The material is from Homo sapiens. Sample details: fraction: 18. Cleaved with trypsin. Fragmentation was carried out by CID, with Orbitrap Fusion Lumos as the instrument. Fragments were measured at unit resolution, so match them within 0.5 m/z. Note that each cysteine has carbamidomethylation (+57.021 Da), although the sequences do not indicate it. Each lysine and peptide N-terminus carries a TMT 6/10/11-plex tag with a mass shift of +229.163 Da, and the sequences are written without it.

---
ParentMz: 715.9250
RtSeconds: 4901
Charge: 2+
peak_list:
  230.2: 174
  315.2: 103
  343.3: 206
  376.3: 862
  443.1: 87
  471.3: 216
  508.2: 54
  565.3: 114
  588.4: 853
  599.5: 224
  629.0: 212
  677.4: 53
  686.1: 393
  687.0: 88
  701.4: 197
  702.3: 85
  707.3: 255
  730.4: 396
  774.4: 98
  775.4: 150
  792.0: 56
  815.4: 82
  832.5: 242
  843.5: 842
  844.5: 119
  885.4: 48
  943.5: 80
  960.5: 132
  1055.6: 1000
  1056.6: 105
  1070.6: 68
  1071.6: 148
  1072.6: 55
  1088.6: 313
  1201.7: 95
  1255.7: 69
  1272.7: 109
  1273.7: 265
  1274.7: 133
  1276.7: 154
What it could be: {"IQQMLPDK": 0.99}
PTMs: only the fixed ones
Molecular formula: C58[13C]8H113N13[15N]2O17S
Calculated monoisotopic mass: 1429.8369 Da
Error: -1.0 ppm
Intensity explained: 70%
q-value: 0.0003
Measured neutral mass: 1429.835 Da
Order not fixed by the main ion series: P6-D7
Peak assignments: {"1055.6": "b7", "376.3": "y1", "588.4": "y3", "843.5": "b5", "730.4": "b4", "1088.6": "y7", "832.5": "y5", "599.5": "b3", "471.3": "b2", "343.3": "b1", "701.4": "y4", "1071.6": "y7-NH3", "960.5": "y6", "844.5": "b5 isotope", "1056.6": "b7 isotope", "315.2": "a1", "702.3": "y4 isotope", "943.5": "y6-NH3", "1070.6": "y7-H2O", "1072.6": "y7-NH3 isotope"}